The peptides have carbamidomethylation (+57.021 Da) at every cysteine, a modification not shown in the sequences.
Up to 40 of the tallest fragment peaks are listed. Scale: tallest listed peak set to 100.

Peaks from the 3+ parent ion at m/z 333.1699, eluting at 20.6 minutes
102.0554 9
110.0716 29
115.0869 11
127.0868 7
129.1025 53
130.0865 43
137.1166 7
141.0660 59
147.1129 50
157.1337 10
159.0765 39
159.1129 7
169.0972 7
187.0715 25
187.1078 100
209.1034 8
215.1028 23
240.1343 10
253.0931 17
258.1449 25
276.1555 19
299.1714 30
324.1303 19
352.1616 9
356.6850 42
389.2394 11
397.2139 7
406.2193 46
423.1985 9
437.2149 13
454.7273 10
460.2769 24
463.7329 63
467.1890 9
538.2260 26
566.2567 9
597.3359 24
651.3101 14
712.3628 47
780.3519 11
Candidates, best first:
* ADVDHAIEK, 0.99
Modified residues: none
Calculated mass: 996.4876 Da
Explained intensity: 85%
Bonds covered: 8 of 8
Protein match: Interstitial collagenase (MMP1, P03956)
Protein's organism: Homo sapiens
Interpreted peaks: 187.1078 -> int DV-CO | 463.7329 -> y(8) 2+ | 129.1025 -> y(1)-H2O | 147.1129 -> y(1) | 712.3628 -> y(6) | 406.2193 -> y(7) 2+ | 130.0865 -> y(1)-NH3 | 356.6850 -> y(6) 2+ | 159.0765 -> a(2) | 299.1714 -> y(5) 2+ | 110.0716 -> imm. H | 538.2260 -> b(5) | 187.0715 -> b(2) | 258.1449 -> a(3) | 460.2769 -> y(4) | 597.3359 -> y(5) | 215.1028 -> int DV | 276.1555 -> y(2) | 324.1303 -> int DHA | 253.0931 -> int DH | 437.2149 -> int DHAI | 389.2394 -> y(3) | 454.7273 -> y(8)-H2O 2+ | 102.0554 -> imm. E | 423.1985 -> int VDHA | 352.1616 -> int VDH | 467.1890 -> int DVDH | 209.1034 -> int HA | 397.2139 -> y(7)-H2O 2+

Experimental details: Taxonomy: Homo sapiens. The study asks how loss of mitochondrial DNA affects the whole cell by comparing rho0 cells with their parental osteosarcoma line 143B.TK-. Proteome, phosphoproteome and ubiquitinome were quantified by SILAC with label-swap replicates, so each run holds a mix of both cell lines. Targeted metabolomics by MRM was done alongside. Recorded for this sample: material: cells; strain: 143B.TK- and its rho0 derivative (mixed); method: SILAC labelling, Q Exactive; silac mix: rho0 cells versus parental 143B.TK- cells. Enzyme: trypsin. Which fragmentation method? HCD.